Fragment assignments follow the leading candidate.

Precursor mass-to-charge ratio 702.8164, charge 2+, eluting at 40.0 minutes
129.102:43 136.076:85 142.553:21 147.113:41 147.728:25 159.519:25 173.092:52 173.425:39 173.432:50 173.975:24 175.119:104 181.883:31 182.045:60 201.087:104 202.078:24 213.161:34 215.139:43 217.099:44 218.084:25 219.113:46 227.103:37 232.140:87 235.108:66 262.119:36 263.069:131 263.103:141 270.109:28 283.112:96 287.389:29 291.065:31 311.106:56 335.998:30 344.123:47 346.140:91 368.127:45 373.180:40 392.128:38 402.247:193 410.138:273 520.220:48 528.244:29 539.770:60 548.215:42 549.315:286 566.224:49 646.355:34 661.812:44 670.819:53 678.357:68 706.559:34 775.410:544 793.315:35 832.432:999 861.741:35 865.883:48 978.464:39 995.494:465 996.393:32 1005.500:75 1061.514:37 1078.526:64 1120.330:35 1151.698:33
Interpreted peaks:
  136.076 immonium Y
  175.119 y1
  227.103 internal PE
  232.140 y2
  235.108 a2
  263.069 internal DM[Oxidation]
  263.103 b2
  283.112 internal M[Oxidation]Y-28
  311.106 internal M[Oxidation]Y
  346.140 b3-64
  368.127 internal M[Oxidation]YG
  392.128 b3-18
  402.247 y4
  410.138 b3
  549.315 y5
  566.224 b5-64
  670.819 prec-64^2
  678.357 y6
  775.410 y7
  832.432 y8
  978.464 y9-17
  995.494 y9
  1078.526 y10-64
Sequences that fit:
#1 FDM[Oxidation]YGPEFGLGR	confident
Theoretical neutral mass: 1403.6180 Da
Bonds covered: 9 of 11
Order not shown by the fragments: F1-D2, G9-L10

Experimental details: Proteins were proteolysed with trypsin. For these measurements the instrument was Orbitrap Fusion and fragmentation was done by HCD.